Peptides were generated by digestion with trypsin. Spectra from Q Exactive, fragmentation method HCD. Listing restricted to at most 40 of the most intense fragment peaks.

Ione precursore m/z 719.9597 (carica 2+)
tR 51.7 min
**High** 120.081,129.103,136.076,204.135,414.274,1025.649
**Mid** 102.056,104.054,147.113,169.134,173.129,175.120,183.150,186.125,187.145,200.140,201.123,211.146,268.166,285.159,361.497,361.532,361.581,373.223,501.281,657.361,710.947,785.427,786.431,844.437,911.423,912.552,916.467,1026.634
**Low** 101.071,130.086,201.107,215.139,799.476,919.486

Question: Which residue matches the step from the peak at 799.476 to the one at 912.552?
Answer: The residue matching the gap of 113.076 is leucine or isoleucine (L/I), residue mass 113.084.

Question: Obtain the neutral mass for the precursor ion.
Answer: The value is 1437.905 Da, the product of (m/z − 1.00728) and 2.

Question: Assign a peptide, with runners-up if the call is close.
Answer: KATLTIGNILPIGK (very strong)

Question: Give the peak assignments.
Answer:
* 129.103 = y1-H2O
* 130.086 = y1-NH3
* 147.113 = y1
* 186.125 = y2-H2O
* 200.140 = b2
* 204.135 = y2
* 268.166 = int(PIG)
* 285.159 = int(IGN)
* 414.274 = b4
* 710.947 = p-H2O(2+)
* 799.476 = b8
* 912.552 = b9
* 1025.649 = b10

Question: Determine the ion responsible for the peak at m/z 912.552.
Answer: The peak at m/z 912.552 is b9: the first 9 residues (KATLTIGNI), charge 1+.

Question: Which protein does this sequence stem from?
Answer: Large ribosomal subunit protein uL2 (rpl8, P13023), residues 94 to 107.

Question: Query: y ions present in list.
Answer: y1 and y2.

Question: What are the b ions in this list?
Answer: b2, b4, b8, b9 and b10.